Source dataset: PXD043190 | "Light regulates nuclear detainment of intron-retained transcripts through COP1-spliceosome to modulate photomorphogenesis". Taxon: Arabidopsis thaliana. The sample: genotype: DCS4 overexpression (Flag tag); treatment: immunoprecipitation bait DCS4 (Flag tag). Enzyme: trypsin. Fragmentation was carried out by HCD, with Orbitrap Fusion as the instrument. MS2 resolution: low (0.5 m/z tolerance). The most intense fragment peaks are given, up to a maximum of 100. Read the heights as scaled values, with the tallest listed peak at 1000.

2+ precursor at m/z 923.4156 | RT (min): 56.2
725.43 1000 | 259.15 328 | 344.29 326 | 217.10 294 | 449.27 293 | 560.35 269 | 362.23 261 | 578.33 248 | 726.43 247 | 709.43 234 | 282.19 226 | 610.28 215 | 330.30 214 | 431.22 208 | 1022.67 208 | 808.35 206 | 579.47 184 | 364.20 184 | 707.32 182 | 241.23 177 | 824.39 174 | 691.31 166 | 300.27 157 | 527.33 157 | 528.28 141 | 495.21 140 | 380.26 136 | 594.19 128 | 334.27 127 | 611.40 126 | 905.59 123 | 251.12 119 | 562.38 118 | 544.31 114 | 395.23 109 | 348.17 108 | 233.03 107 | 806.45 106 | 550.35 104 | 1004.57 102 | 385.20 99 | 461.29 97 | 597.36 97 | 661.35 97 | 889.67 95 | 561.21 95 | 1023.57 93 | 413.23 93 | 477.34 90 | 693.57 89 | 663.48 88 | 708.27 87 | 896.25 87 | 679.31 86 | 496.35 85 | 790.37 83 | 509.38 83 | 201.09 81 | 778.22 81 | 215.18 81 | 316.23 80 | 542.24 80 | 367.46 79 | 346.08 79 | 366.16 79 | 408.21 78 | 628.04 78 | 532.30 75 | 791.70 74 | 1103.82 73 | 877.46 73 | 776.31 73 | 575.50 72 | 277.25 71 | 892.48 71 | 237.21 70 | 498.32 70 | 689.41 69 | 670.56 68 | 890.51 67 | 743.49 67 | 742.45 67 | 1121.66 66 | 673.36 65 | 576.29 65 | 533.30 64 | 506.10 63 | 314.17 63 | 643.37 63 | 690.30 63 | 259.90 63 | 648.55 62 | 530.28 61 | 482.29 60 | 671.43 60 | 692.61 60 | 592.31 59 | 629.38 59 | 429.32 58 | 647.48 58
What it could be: {"VVTIDSYEDVPTYSEE": "confident, 99%"}
Modifications: none; Molecular formula: C81H120N16O33; Monoisotopic mass: 1844.8204 Da; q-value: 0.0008; Observed mass: 1844.817 Da
Ions assigned: y2 = 277.25, y3 = 364.20, y4 = 527.33, y6 = 725.43, y7 = 824.39, b3 = 300.27, b4 = 413.23, b9 = 1022.67, b10 = 1121.66, y2-18 = 259.15, y5-18 = 610.28, y6-18 = 707.32, y7-18 = 806.45, b3-18 = 282.19, b4-18 = 395.23, b6-18 = 597.36, b9-18 = 1004.57, y6-18 iso1 = 708.27, y6 iso1 = 726.43, b9 iso1 = 1023.57